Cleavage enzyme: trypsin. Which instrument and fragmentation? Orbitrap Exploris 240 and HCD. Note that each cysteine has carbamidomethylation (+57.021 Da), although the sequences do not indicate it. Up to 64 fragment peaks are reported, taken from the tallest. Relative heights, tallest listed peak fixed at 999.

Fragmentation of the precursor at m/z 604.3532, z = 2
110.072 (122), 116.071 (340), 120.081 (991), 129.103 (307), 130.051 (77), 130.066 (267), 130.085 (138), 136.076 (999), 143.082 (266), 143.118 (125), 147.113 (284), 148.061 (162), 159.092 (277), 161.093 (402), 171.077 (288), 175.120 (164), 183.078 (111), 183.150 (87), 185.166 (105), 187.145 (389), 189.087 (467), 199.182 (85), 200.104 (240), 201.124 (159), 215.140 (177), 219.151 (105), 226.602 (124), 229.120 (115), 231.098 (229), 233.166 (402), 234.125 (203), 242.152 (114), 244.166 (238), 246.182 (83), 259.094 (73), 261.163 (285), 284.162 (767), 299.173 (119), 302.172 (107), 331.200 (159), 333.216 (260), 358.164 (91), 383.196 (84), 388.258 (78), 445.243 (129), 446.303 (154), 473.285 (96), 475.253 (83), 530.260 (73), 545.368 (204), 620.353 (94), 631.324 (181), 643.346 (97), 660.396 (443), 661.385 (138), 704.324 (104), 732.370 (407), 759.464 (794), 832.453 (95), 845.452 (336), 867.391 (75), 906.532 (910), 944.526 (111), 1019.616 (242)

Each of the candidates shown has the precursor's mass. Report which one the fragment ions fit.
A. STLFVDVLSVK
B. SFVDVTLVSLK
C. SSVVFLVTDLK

A (STLFVDVLSVK).

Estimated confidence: very strong, 99%
Explained peaks:
120.081 → immonium F
129.103 → y1-H2O+
130.085 → y1-NH3+
147.113 → y1+
161.093 → a2+
171.077 → b2-H2O+
187.145 → int TL-CO
189.087 → b2+
201.124 → int LS
215.140 → int TL
233.166 → int LF-CO
246.182 → y2+
261.163 → int LF
284.162 → b3-H2O+
302.172 → b3+
333.216 → y3+
446.303 → y4+
475.253 → int LFVD
545.368 → y5+
660.396 → y6+
759.464 → y7+
906.532 → y8+
1019.616 → y9+
Probable co-eluting peptide: AQVEEFYVITWNSPK, charge 3, m/z 604.31; its peaks: b2+ 200.104, y2+ 244.166, b3+ 299.173, y3+ 331.200, y4+ 445.243, y5+ 631.324, b6+ 704.324, y6+ 732.370, y7+ 845.452, b7+ 867.391, y8+ 944.526